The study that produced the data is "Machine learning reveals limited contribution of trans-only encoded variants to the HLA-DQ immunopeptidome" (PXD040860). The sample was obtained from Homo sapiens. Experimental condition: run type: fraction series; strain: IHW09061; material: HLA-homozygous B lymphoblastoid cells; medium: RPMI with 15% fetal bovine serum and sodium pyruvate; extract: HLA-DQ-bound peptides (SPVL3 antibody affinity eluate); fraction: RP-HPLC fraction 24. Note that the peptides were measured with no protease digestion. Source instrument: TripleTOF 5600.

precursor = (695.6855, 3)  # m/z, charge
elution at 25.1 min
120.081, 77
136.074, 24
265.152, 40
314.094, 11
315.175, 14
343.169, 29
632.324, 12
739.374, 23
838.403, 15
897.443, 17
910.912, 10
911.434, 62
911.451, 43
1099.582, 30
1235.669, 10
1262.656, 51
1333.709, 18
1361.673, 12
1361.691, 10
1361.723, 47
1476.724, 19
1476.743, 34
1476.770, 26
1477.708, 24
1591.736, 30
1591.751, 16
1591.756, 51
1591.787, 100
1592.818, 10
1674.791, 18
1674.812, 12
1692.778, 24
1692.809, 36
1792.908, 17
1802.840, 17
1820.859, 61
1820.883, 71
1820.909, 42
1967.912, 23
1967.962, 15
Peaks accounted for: 265.152 = y2, 343.169 = b3, 1099.582 = b10, 1262.656 = b11, 1361.723 = b12, 1476.770 = b13, 1591.787 = b14, 1692.809 = b15, 1820.883 = b16, 1967.962 = b17, 1674.812 = b15-18, 838.403 = b15-17(2+), 1802.840 = b16-18, 315.175 = a3, 120.081 = imm(F), 136.074 = imm(Y)
ID: RGEPRFISVGYVDDTQFV (99%)
Molecular formula: C94H141N25O29
Calculated monoisotopic mass: 2084.0327 Da
Precursor mass error: +0.9 ppm
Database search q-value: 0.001
Stretches of unproven order: R1-E3, P4-G10